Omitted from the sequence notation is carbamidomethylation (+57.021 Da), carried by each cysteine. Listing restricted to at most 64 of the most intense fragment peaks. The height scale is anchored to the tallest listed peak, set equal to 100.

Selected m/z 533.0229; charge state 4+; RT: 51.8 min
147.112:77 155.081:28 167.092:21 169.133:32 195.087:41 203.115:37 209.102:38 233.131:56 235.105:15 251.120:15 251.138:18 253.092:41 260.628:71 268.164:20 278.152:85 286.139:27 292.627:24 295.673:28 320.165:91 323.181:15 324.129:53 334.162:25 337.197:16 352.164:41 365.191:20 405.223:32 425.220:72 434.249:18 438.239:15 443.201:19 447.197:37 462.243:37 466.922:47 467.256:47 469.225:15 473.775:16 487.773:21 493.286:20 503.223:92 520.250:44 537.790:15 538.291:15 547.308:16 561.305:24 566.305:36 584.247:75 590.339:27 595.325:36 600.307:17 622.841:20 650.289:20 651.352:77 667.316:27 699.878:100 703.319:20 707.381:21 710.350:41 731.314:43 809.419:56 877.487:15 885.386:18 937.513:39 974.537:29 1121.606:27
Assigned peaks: 147.112: y1, 278.152: y2, 425.220: y3, 595.325: y5, 710.350: y6, 809.419: y7, 937.513: y8, 537.790: y9^2+, 566.305: y10^2+, 622.841: y11^2+, 651.352: y12^2+, 699.878: y13^2+, 466.922: y13^3+, 469.225: b4, 584.247: b5, 292.627: b5^2+, 731.314: b6, 885.386: b8, 443.201: b8^2+, 268.164: b3-CH4SO, 405.223: b4-CH4SO, 520.250: b5-CH4SO, 667.316: b6-CH4SO, 233.131: a2, 703.319: a6, 155.081: int PG, 167.092: int GH-CO, 195.087: int GH, 209.102: int AH, 253.092: int HD, 286.139: int VDA, 323.181: int GHK, 324.129: int AHD, 365.191: int GIGH, 462.243: int PGIGH, 590.339: int PGIGHK, 467.256: y13^3+ 13C, 538.291: y9^2+ 13C
Best match: M[+15.9949]IAHDFPGIGHKVDAVFMK 99%
Elemental formula: C97H149N25O25S2
Cleavages seen: 14 of 18
Protein: Interstitial collagenase (MMP1, P03956)
Residues: 414-432
Organism: Homo sapiens
Residues the ladder does not order: M1-H4, A15-V16

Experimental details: The sample is from Homo sapiens. Cleaved with trypsin. The fragments were produced by HCD.